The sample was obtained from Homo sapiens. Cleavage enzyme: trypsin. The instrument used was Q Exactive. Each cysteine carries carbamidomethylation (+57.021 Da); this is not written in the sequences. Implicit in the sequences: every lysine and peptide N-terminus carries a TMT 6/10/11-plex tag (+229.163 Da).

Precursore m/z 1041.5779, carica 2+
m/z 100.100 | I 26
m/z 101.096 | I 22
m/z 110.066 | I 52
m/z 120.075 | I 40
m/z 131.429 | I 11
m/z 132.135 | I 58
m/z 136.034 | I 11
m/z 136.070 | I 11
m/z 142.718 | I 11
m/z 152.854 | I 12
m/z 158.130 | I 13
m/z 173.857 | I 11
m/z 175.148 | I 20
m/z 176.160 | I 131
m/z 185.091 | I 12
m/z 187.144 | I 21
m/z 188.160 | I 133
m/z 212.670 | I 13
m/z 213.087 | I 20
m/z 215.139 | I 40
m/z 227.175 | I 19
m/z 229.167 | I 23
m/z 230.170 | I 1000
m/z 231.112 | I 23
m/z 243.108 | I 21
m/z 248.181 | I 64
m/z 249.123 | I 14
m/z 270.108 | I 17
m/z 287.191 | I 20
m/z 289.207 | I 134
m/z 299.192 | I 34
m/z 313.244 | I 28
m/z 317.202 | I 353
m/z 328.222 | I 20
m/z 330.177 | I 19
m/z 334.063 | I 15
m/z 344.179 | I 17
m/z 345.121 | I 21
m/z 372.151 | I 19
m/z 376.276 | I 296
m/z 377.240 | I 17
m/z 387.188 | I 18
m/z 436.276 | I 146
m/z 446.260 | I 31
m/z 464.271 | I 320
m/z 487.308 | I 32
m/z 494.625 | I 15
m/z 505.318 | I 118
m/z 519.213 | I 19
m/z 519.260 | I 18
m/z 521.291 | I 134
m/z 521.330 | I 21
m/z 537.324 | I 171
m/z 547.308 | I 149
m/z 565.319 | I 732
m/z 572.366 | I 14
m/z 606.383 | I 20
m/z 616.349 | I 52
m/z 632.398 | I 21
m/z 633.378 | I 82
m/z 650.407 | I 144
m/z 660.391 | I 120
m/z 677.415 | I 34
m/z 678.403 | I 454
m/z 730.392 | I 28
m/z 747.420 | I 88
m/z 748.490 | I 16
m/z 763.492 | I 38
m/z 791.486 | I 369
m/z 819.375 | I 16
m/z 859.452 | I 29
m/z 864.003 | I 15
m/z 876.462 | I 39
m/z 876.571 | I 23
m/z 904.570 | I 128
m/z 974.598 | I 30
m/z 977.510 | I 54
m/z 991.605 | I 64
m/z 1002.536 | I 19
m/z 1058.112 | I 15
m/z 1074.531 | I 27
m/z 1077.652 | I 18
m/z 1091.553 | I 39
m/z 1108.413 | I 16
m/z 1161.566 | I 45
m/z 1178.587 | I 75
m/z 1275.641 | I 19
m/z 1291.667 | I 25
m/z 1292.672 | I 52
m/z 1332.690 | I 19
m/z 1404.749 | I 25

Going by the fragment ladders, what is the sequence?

Precursor m/z 1041.5779 at 2+ works out to 2081.141 Da neutral mass.

Reading from the C-terminal end, the y series starts at water plus a proton (19.018):
y1 376.276: +357.258 = K(+229.16)
y2 505.318: +129.042 = E
y3 633.378: +128.060 = Q
y4 747.420: +114.042 = N
y5 876.462: +129.042 = E
y6 977.510: +101.048 = T
y7 1091.553: +114.043 = N
y8 1178.587: +87.034 = S
y9 1291.667: +113.080 = L/I
y10 1404.749: +113.082 = L/I
How far from the last y ion to MH+? 677.40 = a gap of unknown composition

From a start of one proton (1.007), the b ions read from the N-terminal end:
b1 317.202: +316.195 = S with the terminal +229.16
b2 464.271: +147.069 = F
b3 565.319: +101.048 = T
b4 678.403: +113.084 = L/I
b5 791.486: +113.083 = L/I
b6 904.570: +113.084 = L/I
b7 991.605: +87.035 = S

So the match is SFTILLSNTENQEK, and its mass works out to 2081.141 Da. The ladders do not distinguish L from I.

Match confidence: 99%
Annotated peaks:
y1: 376.276
y2: 505.318
y3: 633.378
y4: 747.420
y5: 876.462
y6: 977.510
y7: 1091.553
y8: 1178.587
y9: 1291.667
y10: 1404.749
b1: 317.202
b2: 464.271
b3: 565.319
b4: 678.403
b5: 791.486
b6: 904.570
b7: 991.605
y2-H2O: 487.308
y3-NH3: 616.349
y4-NH3: 730.392
y7-NH3: 1074.531
y8-NH3: 1161.566
b2-H2O: 446.260
b3-H2O: 547.308
b4-H2O: 660.391
a1: 289.207
a2: 436.276
a3: 537.324
a4: 650.407
a5: 763.492
a6: 876.571
internal TI-CO: 187.144
internal TI: 215.139
internal IL: 227.175
internal FT-H2O: 231.112
internal NQ: 243.108
internal FT: 249.123
internal TIL: 328.222
internal ENQ: 372.151
intact tag: 230.170